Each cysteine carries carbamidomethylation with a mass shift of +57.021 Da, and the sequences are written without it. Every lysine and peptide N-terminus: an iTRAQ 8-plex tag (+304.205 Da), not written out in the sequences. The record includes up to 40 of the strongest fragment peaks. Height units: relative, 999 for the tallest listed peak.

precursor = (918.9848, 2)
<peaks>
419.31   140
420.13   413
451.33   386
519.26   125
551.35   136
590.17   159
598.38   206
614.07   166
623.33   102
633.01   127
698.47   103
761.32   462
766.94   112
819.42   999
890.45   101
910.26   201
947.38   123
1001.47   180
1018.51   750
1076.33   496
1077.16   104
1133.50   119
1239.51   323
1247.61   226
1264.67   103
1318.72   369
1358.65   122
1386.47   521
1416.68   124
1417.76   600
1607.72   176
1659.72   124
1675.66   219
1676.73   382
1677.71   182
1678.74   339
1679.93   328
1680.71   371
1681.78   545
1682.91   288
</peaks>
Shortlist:
* DVANDQEYFK (confidence 0.99)
Chemical formula: C68[13C]14H125N19[15N]2O26 | Theoretical neutral mass: 1835.9515 Da | Intensity explained: 63% | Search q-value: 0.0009 | From protein: Diphthine methyl ester synthase (DPH5, P32469) | Measured neutral mass: 1835.955 Da | Order not shown by the fragments: none
Peaks accounted for:
420.13 → b1+
451.33 → y1+
519.26 → b2+
590.17 → b3+
598.38 → y2+
761.32 → y3+
819.42 → b5+
890.45 → y4+
910.26 → precursor-H2O++
947.38 → b6+
1001.47 → y5-NH3+
1018.51 → y5+
1076.33 → b7+
1077.16 → b7+ isotope
1133.50 → y6+
1239.51 → b8+
1247.61 → y7+
1318.72 → y8+
1358.65 → a9+
1386.47 → b9+
1417.76 → y9+

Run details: The origin of the sample is Saccharomyces cerevisiae. The proteins underwent trypsin digestion. The fragmentation method was CID. Fragment tolerance: 0.5 m/z.